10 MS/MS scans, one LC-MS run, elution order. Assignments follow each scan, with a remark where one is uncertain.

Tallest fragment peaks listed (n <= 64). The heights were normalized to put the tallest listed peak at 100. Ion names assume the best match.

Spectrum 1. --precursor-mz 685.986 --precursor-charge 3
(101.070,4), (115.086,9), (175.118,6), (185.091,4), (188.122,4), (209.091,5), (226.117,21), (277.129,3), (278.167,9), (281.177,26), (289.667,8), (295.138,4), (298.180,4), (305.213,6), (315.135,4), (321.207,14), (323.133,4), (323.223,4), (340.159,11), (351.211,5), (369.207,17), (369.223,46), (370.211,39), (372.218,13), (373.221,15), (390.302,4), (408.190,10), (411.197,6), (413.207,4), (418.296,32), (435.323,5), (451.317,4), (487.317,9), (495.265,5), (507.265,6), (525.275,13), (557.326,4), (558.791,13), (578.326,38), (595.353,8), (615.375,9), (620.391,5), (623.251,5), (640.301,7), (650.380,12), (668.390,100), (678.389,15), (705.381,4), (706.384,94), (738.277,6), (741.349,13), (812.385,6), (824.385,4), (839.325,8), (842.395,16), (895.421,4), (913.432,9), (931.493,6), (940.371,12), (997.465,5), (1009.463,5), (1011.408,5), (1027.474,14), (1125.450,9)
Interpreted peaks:
175.12 → y1 +R
369.22 → y3 +PP
623.25 → y5 +SS[Phospho]
738.28 → y6 +D
839.33 → y7 +T
940.37 → y8 +T
1011.41 → y9 +A
1125.45 → y10 +N
418.30 → b1 +[TMTpro]-L
578.33 → b2 +C[Carbamidomethyl]
706.38 → b3 +Q
931.49 → b5 +PQ
351.21 → y3-H2O
525.28 → y5-H3PO4
640.30 → y6-H3PO4
741.35 → y7-H3PO4
842.40 → y8-H3PO4
913.43 → y9-H3PO4
1027.47 → y10-H3PO4
390.30 → a1
678.39 → a3
226.12 → int QP
340.16 → int PQN
411.20 → int PQNA
101.07 → immonium Q
305.21 → tag ion
Possible sequences:
  [TMTpro]-LC[Carbamidomethyl]QPQNATTDSS[Phospho]PPR, 0.90
  [TMTpro]-LC[Carbamidomethyl]QPQNATTDS[Phospho]SPPR, 0.05
Chemical formula: C75[13C]7H136N23[15N]2O32PS

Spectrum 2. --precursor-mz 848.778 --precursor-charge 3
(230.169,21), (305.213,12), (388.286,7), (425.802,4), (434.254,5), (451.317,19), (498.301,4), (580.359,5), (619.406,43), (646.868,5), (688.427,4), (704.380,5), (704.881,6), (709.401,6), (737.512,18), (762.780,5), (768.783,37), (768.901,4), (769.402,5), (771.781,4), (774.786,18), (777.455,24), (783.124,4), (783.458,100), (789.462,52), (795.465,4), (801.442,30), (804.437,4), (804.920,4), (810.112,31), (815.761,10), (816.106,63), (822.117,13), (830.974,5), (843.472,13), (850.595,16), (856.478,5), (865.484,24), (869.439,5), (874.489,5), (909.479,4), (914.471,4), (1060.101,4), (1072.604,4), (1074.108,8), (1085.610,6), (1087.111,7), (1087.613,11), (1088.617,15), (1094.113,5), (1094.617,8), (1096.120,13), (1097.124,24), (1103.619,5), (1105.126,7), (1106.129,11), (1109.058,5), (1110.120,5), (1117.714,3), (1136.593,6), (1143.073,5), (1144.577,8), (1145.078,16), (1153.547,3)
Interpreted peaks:
451.32 → y1 +K[TMTpro]
619.41 → y3 +PA
737.51 → b1 +[TMTpro]-K[TMTpro]
850.60 → b2 +L
425.80 → b2++
688.43 → y4-H3PO4
1117.71 → b5-H3PO4
830.97 → b9-H3PO4++
914.47 → b10-H3PO4++
305.21 → tag ion
Possible sequences:
  [TMTpro]-K[TMTpro]LPTS[Phospho]EEERS[Phospho]PAK[TMTpro], 0.60
  [TMTpro]-K[TMTpro]LPT[Phospho]SEEERS[Phospho]PAK[TMTpro], 0.35

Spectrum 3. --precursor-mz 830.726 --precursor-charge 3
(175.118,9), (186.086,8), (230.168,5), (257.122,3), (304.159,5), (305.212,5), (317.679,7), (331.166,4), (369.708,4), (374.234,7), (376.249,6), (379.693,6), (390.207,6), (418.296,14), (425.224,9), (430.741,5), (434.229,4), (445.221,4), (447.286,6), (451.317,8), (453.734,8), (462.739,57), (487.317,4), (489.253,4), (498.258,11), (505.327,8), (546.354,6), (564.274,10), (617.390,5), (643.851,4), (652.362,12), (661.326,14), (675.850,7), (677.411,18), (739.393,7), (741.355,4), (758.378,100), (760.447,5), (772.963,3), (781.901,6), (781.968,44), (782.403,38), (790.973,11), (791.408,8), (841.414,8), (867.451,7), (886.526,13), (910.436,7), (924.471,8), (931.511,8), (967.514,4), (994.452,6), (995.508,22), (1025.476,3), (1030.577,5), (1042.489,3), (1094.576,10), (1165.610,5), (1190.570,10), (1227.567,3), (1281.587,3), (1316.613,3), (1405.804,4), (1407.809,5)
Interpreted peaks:
175.12 → y1 +R
304.16 → y2 +E
564.27 → y4 +PY
661.33 → y5 +P
331.17 → y5++
758.38 → y6 +P
379.69 → y6++
418.30 → b1 +[TMTpro]-L
505.33 → b2 +S
652.36 → b3 +M[Oxidation]
739.39 → b4 +S
867.45 → b5 +Q
924.47 → b6 +G
995.51 → b7 +A
1094.58 → b8 +V
1165.61 → b9 +A
741.36 → y6-NH3
841.41 → y7-H3PO4
1042.49 → y9-H3PO4
1227.57 → y11-H3PO4
487.32 → b2-H2O
931.51 → b7-CH4SO
1030.58 → b8-CH4SO
967.51 → a7
186.09 → int QG
257.12 → int QGA
305.21 → tag ion
Possible sequences:
  [TMTpro]-LSM[Oxidation]SQGAVANANST[Phospho]PPPYER, 0.90
  [TMTpro]-LSM[Oxidation]SQGAVANANS[Phospho]TPPPYER, 0.10
Chemical formula: C96[13C]7H166N27[15N]2O38PS

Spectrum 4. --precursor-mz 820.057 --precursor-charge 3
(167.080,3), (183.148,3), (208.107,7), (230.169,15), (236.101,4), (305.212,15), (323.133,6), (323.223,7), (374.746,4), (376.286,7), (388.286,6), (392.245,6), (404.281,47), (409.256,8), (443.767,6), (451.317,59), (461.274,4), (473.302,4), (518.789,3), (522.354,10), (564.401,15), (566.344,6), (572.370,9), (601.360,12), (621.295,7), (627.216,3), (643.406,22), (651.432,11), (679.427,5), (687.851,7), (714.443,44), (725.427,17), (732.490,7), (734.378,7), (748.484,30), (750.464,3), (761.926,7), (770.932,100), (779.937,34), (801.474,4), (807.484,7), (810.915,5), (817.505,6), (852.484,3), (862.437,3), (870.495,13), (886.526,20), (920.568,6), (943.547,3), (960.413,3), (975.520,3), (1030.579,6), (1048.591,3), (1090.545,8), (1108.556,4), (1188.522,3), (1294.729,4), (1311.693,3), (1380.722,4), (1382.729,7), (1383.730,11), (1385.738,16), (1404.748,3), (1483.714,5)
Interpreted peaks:
451.32 → y1 +K[TMTpro]
564.40 → y2 +L
651.43 → y3 +S
748.48 → y4 +P
374.75 → y4++
404.28 → b1 +[TMTpro]-V
572.37 → b3 +PA
643.41 → b4 +A
714.44 → b5 +A
801.47 → b6 +S
817.51 → y5-H3PO4
409.26 → y5-H3PO4++
1048.59 → y8-H3PO4
870.50 → b7-H3PO4
376.29 → a1
305.21 → tag ion
Possible sequences:
  [TMTpro]-VPAAASS[Phospho]PSC[Carbamidomethyl]SGSS[Phospho]PSLK[TMTpro], 0.90
Chemical formula: C85[13C]14H168N22[15N]4O39P2S

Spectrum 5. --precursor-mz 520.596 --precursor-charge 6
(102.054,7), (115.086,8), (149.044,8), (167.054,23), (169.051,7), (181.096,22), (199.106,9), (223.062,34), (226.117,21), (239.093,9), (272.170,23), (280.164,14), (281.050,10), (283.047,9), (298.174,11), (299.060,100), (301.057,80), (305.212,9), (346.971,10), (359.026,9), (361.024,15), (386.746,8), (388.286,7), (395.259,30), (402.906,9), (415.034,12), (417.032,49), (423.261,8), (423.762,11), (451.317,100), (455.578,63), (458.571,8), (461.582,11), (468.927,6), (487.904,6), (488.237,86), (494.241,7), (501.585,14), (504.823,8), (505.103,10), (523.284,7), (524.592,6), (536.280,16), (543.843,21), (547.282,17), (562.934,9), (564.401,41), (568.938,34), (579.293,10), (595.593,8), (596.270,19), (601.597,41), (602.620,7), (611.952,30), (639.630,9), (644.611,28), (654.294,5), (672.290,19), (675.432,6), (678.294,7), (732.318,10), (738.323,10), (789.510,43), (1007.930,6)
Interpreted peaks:
451.32 → y1 +K[TMTpro]
564.40 → y2 +L
789.51 → y4 +PQ
395.26 → y4++
543.84 → y7++ +PTV
504.82 → b3++ +[TMTpro]-K[TMTpro]RD
678.29 → b11+++
675.43 → y3-NH3
386.75 → y4-NH3++
1007.93 → b11-H2O++
280.16 → int PTV-H2O
298.17 → int PTV
523.28 → int PTVPQ
102.05 → immonium E
305.21 → tag ion
Possible sequences:
  [TMTpro]-K[TMTpro]RDSESES[Phospho]DET[Phospho]PTVPQLK[TMTpro], 0.25
  [TMTpro]-K[TMTpro]RDSES[Phospho]ES[Phospho]DETPTVPQLK[TMTpro], 0.15
  [TMTpro]-K[TMTpro]RDSES[Phospho]ESDET[Phospho]PTVPQLK[TMTpro], 0.10
  [TMTpro]-K[TMTpro]RDS[Phospho]ES[Phospho]ESDETPTVPQLK[TMTpro], 0.05
  something unlisted, 0.45

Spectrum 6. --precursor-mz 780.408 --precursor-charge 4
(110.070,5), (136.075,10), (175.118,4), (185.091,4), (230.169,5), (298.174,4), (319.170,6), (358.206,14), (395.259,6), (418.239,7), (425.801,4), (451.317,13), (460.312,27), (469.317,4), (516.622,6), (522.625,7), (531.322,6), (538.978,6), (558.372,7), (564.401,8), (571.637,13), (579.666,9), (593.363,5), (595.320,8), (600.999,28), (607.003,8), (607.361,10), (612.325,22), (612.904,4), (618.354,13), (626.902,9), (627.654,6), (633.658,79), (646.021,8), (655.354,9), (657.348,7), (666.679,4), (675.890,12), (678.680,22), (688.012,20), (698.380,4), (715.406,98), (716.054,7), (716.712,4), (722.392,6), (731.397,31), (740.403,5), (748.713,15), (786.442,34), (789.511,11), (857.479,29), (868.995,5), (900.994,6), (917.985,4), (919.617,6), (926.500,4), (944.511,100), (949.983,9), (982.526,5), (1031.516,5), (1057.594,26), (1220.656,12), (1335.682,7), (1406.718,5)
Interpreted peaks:
175.12 → y1 +R
319.17 → y3 +GS
418.24 → y4 +V
531.32 → y5 +L
618.35 → y6 +S
715.41 → y7 +P
358.21 → y7++
786.44 → y8 +A
857.48 → y9 +A
944.51 → y10 +S
1057.59 → y11 +I
1220.66 → y12 +Y
1335.68 → y13 +D
1406.72 → y14 +A
425.80 → b2++ +[TMTpro]-K[TMTpro]L
607.36 → b5++ +S[Phospho]PV
675.89 → b6++ +H
522.63 → b8+++ +SQ
571.64 → b9+++ +M[Oxidation]
595.32 → b10+++ +A
949.98 → b11++ +D
633.66 → b11+++
1031.52 → b12++ +Y
688.01 → b12+++
698.38 → y7-NH3
926.50 → y10-H2O
919.62 → b3-H3PO4
460.31 → b3-H3PO4++
558.37 → b5-H3PO4++
626.90 → b6-H3PO4++
900.99 → b11-H3PO4++
982.53 → b12-H3PO4++
185.09 → int PS
298.17 → int PSL
110.07 → immonium H
136.08 → immonium Y
Possible sequences:
  [TMTpro]-K[TMTpro]LS[Phospho]PVHSQM[Oxidation]ADYISAAPSLVGSR, 0.98
Chemical formula: C121[13C]14H223N32[15N]4O43PS

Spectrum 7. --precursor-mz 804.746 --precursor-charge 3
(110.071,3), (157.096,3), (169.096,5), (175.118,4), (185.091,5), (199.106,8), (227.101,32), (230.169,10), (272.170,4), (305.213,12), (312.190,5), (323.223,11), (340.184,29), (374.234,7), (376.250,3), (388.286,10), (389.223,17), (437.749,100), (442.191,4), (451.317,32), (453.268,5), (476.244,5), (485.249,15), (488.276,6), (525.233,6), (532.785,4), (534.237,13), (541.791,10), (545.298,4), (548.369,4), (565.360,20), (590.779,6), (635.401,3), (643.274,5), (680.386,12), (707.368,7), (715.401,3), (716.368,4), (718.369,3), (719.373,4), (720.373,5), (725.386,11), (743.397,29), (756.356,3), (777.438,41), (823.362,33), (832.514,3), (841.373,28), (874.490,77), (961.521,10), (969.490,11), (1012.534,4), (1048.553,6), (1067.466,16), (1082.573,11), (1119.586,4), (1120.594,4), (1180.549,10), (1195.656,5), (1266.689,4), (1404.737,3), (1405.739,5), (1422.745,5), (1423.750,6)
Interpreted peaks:
451.32 → y1 +K[TMTpro]
565.36 → y2 +N
680.39 → y3 +D
777.44 → y4 +P
389.22 → y4++
874.49 → y5 +P
437.75 → y5++
961.52 → y6 +S
1048.55 → y7 +S
1119.59 → y8 +A
643.27 → b3 +[TMTpro]-S[Phospho]NG
841.37 → b5 +PT
1067.47 → b7 +PE
1180.55 → b8 +L
488.28 → b2-H3PO4
545.30 → b3-H3PO4
743.40 → b5-H3PO4
823.36 → b5-H2O
969.49 → b7-H3PO4
1082.57 → b8-H3PO4
1195.66 → b9-H3PO4
1266.69 → b10-H3PO4
157.10 → int SP-CO
185.09 → int SP
199.11 → int PT
227.10 → int PE
340.18 → int PEL
453.27 → int PELL
305.21 → tag ion
1120.59 → y8 iso1
Possible sequences:
  [TMTpro]-S[Phospho]NGPTPELLASSPPDNK[TMTpro], 0.98
Chemical formula: C89[13C]14H169N22[15N]4O37P

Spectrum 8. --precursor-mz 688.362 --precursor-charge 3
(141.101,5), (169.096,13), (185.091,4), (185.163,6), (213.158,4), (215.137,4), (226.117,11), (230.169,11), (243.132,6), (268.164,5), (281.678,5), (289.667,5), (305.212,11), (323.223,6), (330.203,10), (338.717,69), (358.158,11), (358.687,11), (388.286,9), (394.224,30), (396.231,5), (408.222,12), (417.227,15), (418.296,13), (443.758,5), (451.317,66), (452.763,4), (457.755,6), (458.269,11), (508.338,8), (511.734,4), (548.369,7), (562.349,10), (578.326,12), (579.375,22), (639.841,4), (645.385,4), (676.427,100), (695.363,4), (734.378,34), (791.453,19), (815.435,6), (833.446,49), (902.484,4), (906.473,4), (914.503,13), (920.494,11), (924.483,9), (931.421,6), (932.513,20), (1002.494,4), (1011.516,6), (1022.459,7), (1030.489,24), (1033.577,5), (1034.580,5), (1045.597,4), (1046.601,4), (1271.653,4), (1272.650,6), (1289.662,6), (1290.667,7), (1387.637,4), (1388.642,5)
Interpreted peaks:
451.32 → y1 +K[TMTpro]
579.38 → y2 +Q
676.43 → y3 +P
338.72 → y3++
791.45 → y4 +D
396.23 → y4++
920.49 → y5 +E
1033.58 → y6 +I
418.30 → b1 +[TMTpro]-L
578.33 → b2 +C[Carbamidomethyl]
931.42 → b5 +SS[Phospho]V
1030.49 → b6 +V
1387.64 → b9 +IED
562.35 → y2-NH3
281.68 → y2-NH3++
330.20 → y3-NH3++
902.48 → y5-H2O
734.38 → b4-H3PO4
833.45 → b5-H3PO4
932.51 → b6-H3PO4
1045.60 → b7-H3PO4
1289.66 → b9-H3PO4
1002.49 → a6
185.16 → int VI-CO
213.16 → int VI
215.14 → int IE-CO
226.12 → int PQ
243.13 → int IE
358.16 → int IED
305.21 → tag ion
1034.58 → y6 iso1
1046.60 → b7-H3PO4 iso1
1290.67 → b9-H3PO4 iso1
1388.64 → b9 iso1
Possible sequences:
  [TMTpro]-LC[Carbamidomethyl]SS[Phospho]VVIEDPQK[TMTpro], 0.65
  [TMTpro]-LC[Carbamidomethyl]S[Phospho]SVVIEDPQK[TMTpro], 0.30

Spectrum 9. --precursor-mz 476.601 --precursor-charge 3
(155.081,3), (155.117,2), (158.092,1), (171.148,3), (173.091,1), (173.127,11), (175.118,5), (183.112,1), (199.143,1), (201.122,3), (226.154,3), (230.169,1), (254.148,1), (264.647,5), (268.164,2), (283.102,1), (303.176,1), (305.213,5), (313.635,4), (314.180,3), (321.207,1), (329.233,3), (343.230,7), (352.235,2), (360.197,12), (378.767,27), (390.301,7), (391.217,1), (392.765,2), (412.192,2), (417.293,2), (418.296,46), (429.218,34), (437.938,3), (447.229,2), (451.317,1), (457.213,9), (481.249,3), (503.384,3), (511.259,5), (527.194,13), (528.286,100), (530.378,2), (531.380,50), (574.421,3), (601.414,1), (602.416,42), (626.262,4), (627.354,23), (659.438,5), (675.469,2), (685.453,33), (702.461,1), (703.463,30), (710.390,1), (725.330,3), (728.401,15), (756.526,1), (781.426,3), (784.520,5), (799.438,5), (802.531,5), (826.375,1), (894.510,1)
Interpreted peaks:
175.12 → y1 +R
303.18 → y2 +Q
360.20 → y3 +G
527.19 → y4 +S[Phospho]
626.26 → y5 +V
313.64 → y5++
725.33 → y6 +V
826.38 → y7 +T
418.30 → b1 +[TMTpro]-L
531.38 → b2 +L
602.42 → b3 +A
703.46 → b4 +T
802.53 → b5 +V
158.09 → y1-NH3
429.22 → y4-H3PO4
528.29 → y5-H3PO4
264.65 → y5-H3PO4++
627.35 → y6-H3PO4
314.18 → y6-H3PO4++
728.40 → y7-H3PO4
799.44 → y8-H3PO4
685.45 → b4-H2O
784.52 → b5-H2O
390.30 → a1
503.38 → a2
574.42 → a3
675.47 → a4
155.08 → int AT-H2O
171.15 → int VV-CO
173.09 → int AT
173.13 → int TV-CO
183.11 → int TV-H2O
199.14 → int VV
201.12 → int TV
305.21 → tag ion
Possible sequences:
  [TMTpro]-LLATVVS[Phospho]GQR, 0.99
Chemical formula: C53[13C]7H108N15[15N]2O20P

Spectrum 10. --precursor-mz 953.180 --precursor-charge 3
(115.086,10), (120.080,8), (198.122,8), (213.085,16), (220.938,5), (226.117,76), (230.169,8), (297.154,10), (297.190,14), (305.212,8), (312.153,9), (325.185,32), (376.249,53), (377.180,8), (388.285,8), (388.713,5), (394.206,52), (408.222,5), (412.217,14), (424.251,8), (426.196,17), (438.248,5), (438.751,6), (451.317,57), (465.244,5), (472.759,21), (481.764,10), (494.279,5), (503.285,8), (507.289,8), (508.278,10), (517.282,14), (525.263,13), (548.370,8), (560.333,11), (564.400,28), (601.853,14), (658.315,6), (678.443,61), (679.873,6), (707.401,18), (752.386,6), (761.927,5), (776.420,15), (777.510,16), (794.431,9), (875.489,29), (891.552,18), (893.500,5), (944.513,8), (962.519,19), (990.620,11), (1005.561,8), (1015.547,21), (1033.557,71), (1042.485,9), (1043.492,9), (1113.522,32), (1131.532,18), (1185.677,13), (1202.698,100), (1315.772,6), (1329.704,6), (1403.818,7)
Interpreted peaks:
451.32 → y1 +K[TMTpro]
564.40 → y2 +L
678.44 → y3 +N
777.51 → y4 +V
891.55 → y5 +N
990.62 → y6 +V
1202.70 → y8 +PD
601.85 → y8++
1315.77 → y9 +I
376.25 → b1 +[TMTpro]-A
560.33 → b3 +PS
707.40 → b4 +F
1131.53 → b8
1185.68 → y8-NH3
776.42 → b5-H3PO4
875.49 → b6-H3PO4
962.52 → b7-H3PO4
1042.49 → b7-H2O
1033.56 → b8-H3PO4
1113.52 → b8-H2O
198.12 → int PQ-CO
213.09 → int PD
226.12 → int PQ
297.15 → int APQ
312.15 → int PDV
325.19 → int PQV
412.22 → int PQVS
426.20 → int PDVN
525.26 → int PDVNV
120.08 → immonium F
305.21 → tag ion
1043.49 → b7-H2O iso1
Possible sequences:
  [TMTpro]-APSFS[Phospho]VSAPQVSIPDVNVNLK[TMTpro], 0.85
  [TMTpro]-APSFSVS[Phospho]APQVSIPDVNVNLK[TMTpro], 0.10
Chemical formula: C113[13C]14H208N27[15N]4O40P

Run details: The proteins had been digested by trypsin. The spectra were recorded with HCD fragmentation.